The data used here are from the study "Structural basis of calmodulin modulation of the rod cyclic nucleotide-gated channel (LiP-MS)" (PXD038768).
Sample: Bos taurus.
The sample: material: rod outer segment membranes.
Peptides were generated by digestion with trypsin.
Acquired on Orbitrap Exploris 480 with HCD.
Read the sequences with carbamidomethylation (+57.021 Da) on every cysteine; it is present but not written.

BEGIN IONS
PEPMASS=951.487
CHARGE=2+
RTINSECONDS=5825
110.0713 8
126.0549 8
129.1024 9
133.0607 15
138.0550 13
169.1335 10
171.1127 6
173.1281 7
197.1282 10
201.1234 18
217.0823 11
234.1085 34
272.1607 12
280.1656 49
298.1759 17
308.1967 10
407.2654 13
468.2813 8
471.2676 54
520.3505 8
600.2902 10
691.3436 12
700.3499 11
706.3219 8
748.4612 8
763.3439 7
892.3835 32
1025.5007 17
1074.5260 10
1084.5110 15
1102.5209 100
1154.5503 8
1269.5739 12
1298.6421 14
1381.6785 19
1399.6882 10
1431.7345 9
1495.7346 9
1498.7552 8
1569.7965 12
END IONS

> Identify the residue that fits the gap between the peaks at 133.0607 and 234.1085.
Measured gap 101.0478 versus residue mass 101.0477: a match to threonine (T).

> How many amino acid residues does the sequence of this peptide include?
Length: 17 residues.

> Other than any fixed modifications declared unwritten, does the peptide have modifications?
None.

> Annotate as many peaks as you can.
133.0607 [y1 +N], 234.1085 [y2 +T], 706.3219 [b5], 763.3439 [b6 +G], 892.3835 [b7 +E], 1102.5209 [b9 +PI], 600.2902 [b10++ +P], 1298.6421 [b11 +V], 1399.6882 [b12 +T], 700.3499 [b12++], 1498.7552 [b13 +V], 1569.7965 [b14 +A], 217.0823 [y2-NH3], 1084.5110 [b9-H2O], 1381.6785 [b12-H2O], 691.3436 [b12-H2O++], 1074.5260 [a9], 169.1335 [int PV-CO], 171.1127 [int VA], 173.1281 [int VT-CO], 197.1282 [int PV], 201.1234 [int VT], 272.1607 [int TVA], 280.1656 [int PVT-H2O], 298.1759 [int PVT], 308.1967 [int PIP], 407.2654 [int PIPV], 468.2813 [int PVTVA], 110.0713 [imm H]

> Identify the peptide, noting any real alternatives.
EIYYHGEPIPVTVAVTN
How sure: 0.99

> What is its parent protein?
S-arrestin (SAG, P08168), residues 212 to 228.

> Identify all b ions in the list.
b5, b6, b7, b9, b10, b11, b12, b13 and b14.

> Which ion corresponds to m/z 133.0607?
Assignment for m/z 133.0607: y1, i.e. the last residue (N), charge 1+.

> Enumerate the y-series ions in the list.
y1 and y2.